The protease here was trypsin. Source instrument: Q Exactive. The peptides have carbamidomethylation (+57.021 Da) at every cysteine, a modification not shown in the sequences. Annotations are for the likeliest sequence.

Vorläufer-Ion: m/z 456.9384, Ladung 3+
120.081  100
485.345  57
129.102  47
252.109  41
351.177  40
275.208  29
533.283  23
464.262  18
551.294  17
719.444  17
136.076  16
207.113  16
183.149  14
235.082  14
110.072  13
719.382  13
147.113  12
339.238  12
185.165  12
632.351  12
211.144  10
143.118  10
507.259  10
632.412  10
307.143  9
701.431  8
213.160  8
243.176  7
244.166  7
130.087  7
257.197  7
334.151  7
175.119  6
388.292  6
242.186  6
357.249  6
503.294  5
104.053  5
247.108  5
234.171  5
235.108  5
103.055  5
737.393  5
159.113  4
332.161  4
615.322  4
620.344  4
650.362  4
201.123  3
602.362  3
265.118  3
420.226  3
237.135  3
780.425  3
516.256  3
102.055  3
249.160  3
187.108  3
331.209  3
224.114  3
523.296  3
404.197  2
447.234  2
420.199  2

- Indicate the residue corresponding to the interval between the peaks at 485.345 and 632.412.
  The separation is 147.067, consistent with phenylalanine (F) at residue mass 147.068.

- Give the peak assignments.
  {"y1 +K": 147.11, "y2 +K": 275.21, "y3 +I": 388.29, "y4 +P": 485.35, "y4++": 243.18, "y5 +F": 632.41, "y6 +S": 719.44, "b2 +NH": 252.11, "b3 +V": 351.18, "b4 +L": 464.26, "b5 +S": 551.29, "b6 +V": 650.36, "b7 +S": 737.39, "y1-H2O": 129.10, "y1-NH3": 130.09, "y2-H2O": 257.20, "y6-H2O": 701.43, "b2-NH3": 235.08, "b3-NH3": 334.15, "b4-NH3": 447.23, "b5-H2O": 533.28, "b6-H2O": 632.35, "b7-H2O": 719.38, "a2": 224.11, "a5": 523.30, "internal SV-CO": 159.11, "internal PI-CO": 183.15, "internal VL-CO": 185.17, "internal SV": 187.11, "internal LS": 201.12, "internal SF-CO": 207.11, "internal PI": 211.14, "internal VL": 213.16, "internal SF": 235.11, "internal HV": 237.14, "internal IK": 242.19, "internal SFP": 332.16, "internal PIK": 339.24, "Imm-H": 110.07, "Imm-F": 120.08}

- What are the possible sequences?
  NHVLSVSFPIKK
Probability correct: 99%

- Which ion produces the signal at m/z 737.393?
  m/z 737.393 is labelled b7, which refers to the first 7 residues (NHVLSVS), charge 1+.